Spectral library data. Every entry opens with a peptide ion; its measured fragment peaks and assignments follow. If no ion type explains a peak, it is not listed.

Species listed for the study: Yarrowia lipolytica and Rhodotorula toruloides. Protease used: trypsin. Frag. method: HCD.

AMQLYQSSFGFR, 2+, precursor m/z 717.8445
- 120.080,79 <immonium F>
- 136.075,133 <immonium Y>
- 175.089,162 <a2>
- 175.118,123 <y1>
- 203.083,144 <b2>
- 242.150,68 <internal QL>
- 331.142,446 <b3>
- 379.208,95 <y3>
- 444.225,111 <b4>
- 526.276,74 <y4>
- 607.800,274 <y10-H2O++>
- 613.312,132 <y5>
- 700.338,453 <y6>
- 828.398,512 <y7>
- 991.461,999 <y8>
- 1104.545,662 <y9>
- 1232.607,215 <y10>
Chance of being right: 0.99

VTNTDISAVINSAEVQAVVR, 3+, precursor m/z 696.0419
- 173.127,186 <a2>
- 175.118,216 <y1>
- 201.122,231 <b2>
- 216.097,105 <internal TN>
- 228.133,164 <internal IN>
- 274.186,175 <y2>
- 331.126,97 <internal NTD>
- 373.254,182 <y3>
- 444.291,327 <y4>
- 531.240,159 <b5>
- 572.350,553 <y5>
- 626.313,105 <b6-H2O>
- 644.323,188 <b6>
- 671.420,722 <y6>
- 784.381,283 <b8-H2O>
- 785.368,182 <b8-NH3>
- 800.460,999 <y7>
- 802.391,305 <b8>
- 871.499,639 <y8>
- 883.456,209 <b9-H2O>
- 884.436,186 <b9-NH3>
- 901.462,404 <b9>
- 934.992,89 <y18-NH3++>
- 958.529,559 <y9>
- 1054.556,152 <y10-H2O>
- 1055.553,175 <y10-NH3>
- 1072.571,978 <y10>
- 1168.625,102 <y11-NH3>
- 1185.654,206 <y11>
Chance of being right: 0.99

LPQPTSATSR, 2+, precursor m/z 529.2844
- 175.118,47 <y1>
- 183.149,74 <a2>
- 198.123,30 <internal PQ-CO>
- 211.144,80 <b2>
- 226.118,234 <internal PQ>
- 321.192,45 <b3-H2O>
- 339.202,93 <b3>
- 360.188,34 <y7++>
- 363.198,37 <y3>
- 415.212,200 <y8-H2O++>
- 434.235,34 <y4>
- 464.230,61 <y9-NH3++>
- 472.743,468 <y9++>
- 521.269,39 <y5>
- 622.315,58 <y6>
- 719.367,999 <y7>
- 830.397,38 <y8-NH3>
- 847.423,230 <y8>
- 944.478,33 <y9>
Chance of being right: 0.99

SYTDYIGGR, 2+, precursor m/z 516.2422
- 136.075,140 <immonium Y>
- 175.119,37 <y1>
- 217.082,45 <internal TD>
- 223.107,950 <a2>
- 251.102,217 <b2>
- 289.162,199 <y3>
- 352.150,46 <b3>
- 380.145,43 <internal YTD>
- 382.191,70 <y7-H2O++>
- 402.246,178 <y4>
- 463.722,86 <y8-H2O++>
- 507.241,282 <p-H2O++>
- 565.309,332 <y5>
- 680.336,311 <y6>
- 763.371,42 <y7-H2O>
- 781.383,999 <y7>
Chance of being right: 0.99